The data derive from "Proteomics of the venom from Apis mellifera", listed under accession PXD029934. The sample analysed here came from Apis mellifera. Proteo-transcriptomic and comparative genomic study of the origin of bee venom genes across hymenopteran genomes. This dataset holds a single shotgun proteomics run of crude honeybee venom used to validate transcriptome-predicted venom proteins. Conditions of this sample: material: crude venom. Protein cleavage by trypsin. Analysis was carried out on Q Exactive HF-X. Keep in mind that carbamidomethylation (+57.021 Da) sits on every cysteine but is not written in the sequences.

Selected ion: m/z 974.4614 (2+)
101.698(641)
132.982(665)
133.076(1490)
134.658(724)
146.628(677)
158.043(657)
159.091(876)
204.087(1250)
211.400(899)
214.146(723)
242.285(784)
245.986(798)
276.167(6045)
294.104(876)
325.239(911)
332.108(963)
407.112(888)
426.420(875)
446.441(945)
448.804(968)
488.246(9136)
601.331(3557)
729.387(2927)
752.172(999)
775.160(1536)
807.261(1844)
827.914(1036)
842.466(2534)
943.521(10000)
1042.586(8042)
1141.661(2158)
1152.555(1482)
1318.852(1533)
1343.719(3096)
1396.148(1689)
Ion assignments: 276.167 -> y2 | 332.108 -> ESD internal | 488.246 -> y4 | 601.331 -> y5 | 729.387 -> y6 | 807.261 -> b8 | 842.466 -> y7 | 943.521 -> y8 | 1042.586 -> y9 | 1141.661 -> y10 | 1343.719 -> y12
ID: SGESDESDVVTLQIPDTR, 0.99
Modified residues: none; Chemical formula: C79H130N22O35; Theoretical neutral mass: 1946.9069 Da; Precursor mass error: +0.7 ppm; Explained intensity: 68%; Bond coverage: 9 of 17; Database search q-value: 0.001; Protein match: Uncharacterized protein LOC100577054 isoform X1 (LOC100577054, A0A7M7L6C1); Species: Apis mellifera